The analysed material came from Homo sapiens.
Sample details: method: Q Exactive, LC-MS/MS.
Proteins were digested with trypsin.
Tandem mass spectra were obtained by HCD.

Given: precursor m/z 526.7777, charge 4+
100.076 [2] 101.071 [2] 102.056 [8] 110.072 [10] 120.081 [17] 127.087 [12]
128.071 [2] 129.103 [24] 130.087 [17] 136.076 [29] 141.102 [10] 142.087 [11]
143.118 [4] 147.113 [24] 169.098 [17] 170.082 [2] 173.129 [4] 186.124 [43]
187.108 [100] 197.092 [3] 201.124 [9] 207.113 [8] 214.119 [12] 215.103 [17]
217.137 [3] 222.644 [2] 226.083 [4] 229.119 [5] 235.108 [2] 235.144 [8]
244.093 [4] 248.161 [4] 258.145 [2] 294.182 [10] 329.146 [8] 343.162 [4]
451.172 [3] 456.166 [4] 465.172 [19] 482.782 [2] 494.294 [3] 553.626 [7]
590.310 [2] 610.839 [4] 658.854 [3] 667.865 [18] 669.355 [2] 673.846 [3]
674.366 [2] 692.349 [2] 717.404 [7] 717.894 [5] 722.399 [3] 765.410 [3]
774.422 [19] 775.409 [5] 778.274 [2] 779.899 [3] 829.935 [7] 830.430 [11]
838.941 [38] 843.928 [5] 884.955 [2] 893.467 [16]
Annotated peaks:
* 147.11 = y1 +K
* 294.18 = y2 +F
* 494.29 = y4 +SI
* 482.78 = y8++
* 610.84 = y10++ +QQ
* 667.87 = y11++ +N
* 717.40 = y12++ +V
* 774.42 = y13++ +N
* 838.94 = y14++ +E
* 215.10 = b2 +DV
* 329.15 = b3 +N
* 129.10 = y1-H2O
* 130.09 = y1-NH3
* 658.85 = y11-H2O++
* 765.41 = y13-H2O++
* 829.94 = y14-H2O++
* 830.43 = y14-NH3++
* 197.09 = b2-H2O
* 187.11 = a2
* 173.13 = internal SI-CO
* 186.12 = internal VN-CO
* 201.12 = internal SI
* 214.12 = internal VN
* 226.08 = internal EN-H2O
* 229.12 = internal VE
* 244.09 = internal EN
* 258.15 = internal EK
* 343.16 = internal NVE
* 101.07 = immonium Q
* 102.06 = immonium E
* 120.08 = immonium F
Putative IDs:
#1 DVNVENVNQQRGEKSIFK (prob. 99%)
PTMs: none | Chemical formula: C89H146N28O31 | Share of listed intensity explained: 68% | Bonds covered: 11 of 17 | Source protein: Microsomal triglyceride transfer protein large subunit (MTTP, P55157) | Protein's organism: Homo sapiens | Order taken from the database: D1-V2, R11-K14, S15-I16